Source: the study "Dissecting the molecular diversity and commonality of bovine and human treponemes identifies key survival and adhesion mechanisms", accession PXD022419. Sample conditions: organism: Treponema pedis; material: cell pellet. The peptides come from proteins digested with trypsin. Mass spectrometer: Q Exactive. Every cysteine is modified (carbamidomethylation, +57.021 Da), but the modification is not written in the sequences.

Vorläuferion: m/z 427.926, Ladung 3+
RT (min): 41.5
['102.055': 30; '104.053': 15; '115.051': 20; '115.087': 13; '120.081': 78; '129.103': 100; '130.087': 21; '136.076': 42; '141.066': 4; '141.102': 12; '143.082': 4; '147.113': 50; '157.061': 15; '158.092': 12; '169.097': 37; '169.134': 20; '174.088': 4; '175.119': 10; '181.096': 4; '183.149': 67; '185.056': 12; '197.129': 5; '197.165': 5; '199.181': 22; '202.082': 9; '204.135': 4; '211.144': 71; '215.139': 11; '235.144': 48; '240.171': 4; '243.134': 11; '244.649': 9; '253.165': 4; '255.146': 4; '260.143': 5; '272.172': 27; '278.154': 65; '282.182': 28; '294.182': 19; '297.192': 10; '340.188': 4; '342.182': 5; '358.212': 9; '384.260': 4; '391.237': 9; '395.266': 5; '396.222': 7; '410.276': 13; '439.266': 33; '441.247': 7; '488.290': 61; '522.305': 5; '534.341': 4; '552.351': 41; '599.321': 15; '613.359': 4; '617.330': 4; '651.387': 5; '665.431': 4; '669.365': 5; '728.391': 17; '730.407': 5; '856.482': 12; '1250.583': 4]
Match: AAKPAILEPIMK
Reliability: near certain, 99%
Other possibilities: none found
PTMs: none
Explained intensity: 46%
Backbone bonds with an ion: 8 of 11
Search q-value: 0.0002
Protein: Elongation factor G (fusA-2, S6A423)
Explained peaks: 147.11 y(1) | 278.15 y(2) | 391.24 y(3) | 488.29 y(4) | 244.65 y(4)^2 | 617.33 y(5) | 730.41 y(6) | 143.08 b(2) | 439.27 b(5) | 552.35 b(6) | 665.43 b(7) | 129.10 y(1)-H2O | 130.09 y(1)-NH3 | 260.14 y(2)-H2O | 599.32 y(5)-H2O | 253.17 b(3)-H2O | 534.34 b(6)-H2O | 115.09 a(2) | 282.18 int PAI | 297.19 int AKP | 340.19 int LEP | 342.18 int PIM | 395.27 int PAIL | 410.28 int KPAI | 102.06 immonium E | 104.05 immonium M